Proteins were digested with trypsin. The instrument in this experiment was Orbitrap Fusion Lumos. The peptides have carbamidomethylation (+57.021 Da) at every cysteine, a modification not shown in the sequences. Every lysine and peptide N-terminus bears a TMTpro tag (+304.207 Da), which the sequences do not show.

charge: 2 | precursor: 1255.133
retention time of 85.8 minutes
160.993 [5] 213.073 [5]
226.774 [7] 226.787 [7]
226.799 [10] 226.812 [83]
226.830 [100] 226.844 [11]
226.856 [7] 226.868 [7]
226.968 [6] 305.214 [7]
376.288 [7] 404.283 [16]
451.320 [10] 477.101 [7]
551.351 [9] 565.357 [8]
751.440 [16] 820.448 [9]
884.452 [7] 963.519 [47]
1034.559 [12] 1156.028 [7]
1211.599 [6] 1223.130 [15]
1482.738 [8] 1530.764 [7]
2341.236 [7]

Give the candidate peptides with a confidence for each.
VFM[+15.9949]ADFEDSLAPDWNK
Reliability: high
Other possibilities: none found

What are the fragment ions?
963.519,y5
751.440,y3
404.283,b1
1223.130,precursor-CH4SO++
1034.559,y6
451.320,y1
820.448,b5-CH4SO
551.351,b2
1482.738,b11-CH4SO
565.357,y2
884.452,b5
305.214,intact tag
376.288,a1
1211.599,b8-CH4SO